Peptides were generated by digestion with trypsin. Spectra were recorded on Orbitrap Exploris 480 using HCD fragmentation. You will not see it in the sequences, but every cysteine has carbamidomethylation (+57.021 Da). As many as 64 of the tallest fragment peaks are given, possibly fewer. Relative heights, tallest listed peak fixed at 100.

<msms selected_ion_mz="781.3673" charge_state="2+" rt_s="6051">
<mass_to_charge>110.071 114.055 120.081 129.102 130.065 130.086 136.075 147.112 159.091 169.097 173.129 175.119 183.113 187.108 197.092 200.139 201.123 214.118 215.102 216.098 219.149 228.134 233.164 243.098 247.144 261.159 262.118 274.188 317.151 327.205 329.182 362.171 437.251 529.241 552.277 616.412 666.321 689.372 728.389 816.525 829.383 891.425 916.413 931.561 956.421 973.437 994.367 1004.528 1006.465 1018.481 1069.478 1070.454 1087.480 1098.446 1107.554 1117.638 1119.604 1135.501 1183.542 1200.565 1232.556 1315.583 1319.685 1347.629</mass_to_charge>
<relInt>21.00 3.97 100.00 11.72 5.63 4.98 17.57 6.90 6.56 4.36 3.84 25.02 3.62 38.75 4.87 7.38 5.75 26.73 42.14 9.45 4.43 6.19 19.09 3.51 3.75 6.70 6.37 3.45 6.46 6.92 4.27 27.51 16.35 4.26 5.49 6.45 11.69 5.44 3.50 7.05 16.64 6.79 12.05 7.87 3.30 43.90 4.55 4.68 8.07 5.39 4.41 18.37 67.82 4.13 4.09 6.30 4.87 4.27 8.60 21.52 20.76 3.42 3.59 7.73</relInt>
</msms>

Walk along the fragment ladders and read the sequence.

The 2+ precursor at m/z 781.3673 corresponds to a neutral mass of 1560.720 Da.

The y series is read from the C-terminus and starts from water plus a proton (19.018):
y1 175.119: +156.101 = R
y2 274.188: +99.069 = V
y3 437.251: +163.063 = Y
y4 552.277: +115.026 = D
y5 666.321: +114.044 = N
y6 829.383: +163.062 = Y
y7 916.413: +87.030 = S
y8 973.437: +57.024 = G
y9 1087.480: +114.043 = N
y10 1200.565: +113.085 = L/I
y11 1347.629: +147.064 = F
MH+ exceeds the last y ion by 214.10, corresponding to a gap consistent with D + V

b series | from N-terminus | start H+ (1.007):
b2 215.102: +214.095 = a gap consistent with D + V
b3 362.171: +147.069 = F

Combined: <gap 214.095>FLNGSYNDYVR. These steps give only the mass of each gap. L stands for leucine or isoleucine, which have the same mass.

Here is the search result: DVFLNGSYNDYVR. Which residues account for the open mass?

DV weighs 214.095, for the gap of 214.095.
The peptide's calculated mass is 1560.721 Da.

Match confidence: 99%
Peak identities: y1 175.12; y2 274.19; y3 437.25; y4 552.28; y5 666.32; y6 829.38; y7 916.41; y8 973.44; y9 1087.48; y10 1200.57; y11 1347.63; b2 215.10; b3 362.17; y9-H2O 1069.48; y9-NH3 1070.45; y10-NH3 1183.54; b2-H2O 197.09; a2 187.11; int LN-CO 200.14; int VF-CO 219.15; int LN 228.13; int FL-CO 233.16; int VF 247.14; int FL 261.16; F immonium 120.08; Y immonium 136.08
Probable co-eluting peptide: VNIVFNYDM(ox)PEDSDTYLHR [z=3] - b2 214.12; b3 327.21; y5 689.37; y7 891.43; y8 1006.47; y9 1135.50; y10 1232.56